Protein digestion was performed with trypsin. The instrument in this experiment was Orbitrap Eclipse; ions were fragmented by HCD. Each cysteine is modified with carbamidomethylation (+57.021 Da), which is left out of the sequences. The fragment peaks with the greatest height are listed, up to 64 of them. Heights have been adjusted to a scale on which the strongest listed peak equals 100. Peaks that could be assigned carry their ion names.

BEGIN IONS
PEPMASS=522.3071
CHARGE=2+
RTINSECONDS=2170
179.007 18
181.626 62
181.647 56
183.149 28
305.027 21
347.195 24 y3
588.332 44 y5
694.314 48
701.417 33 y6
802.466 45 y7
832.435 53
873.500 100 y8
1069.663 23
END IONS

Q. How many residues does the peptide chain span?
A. 10 amino acid residues.

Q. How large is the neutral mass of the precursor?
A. 1042.600 Da; that is (m/z − 1.00728) times 2.

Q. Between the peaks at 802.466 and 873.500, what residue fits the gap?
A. Peak-to-peak difference 71.034; matches alanine (A), residue mass 71.037.

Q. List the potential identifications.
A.
1. GIATLLQAEK (prob. 0.99)

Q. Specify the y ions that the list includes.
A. y3, y5, y6, y7 and y8.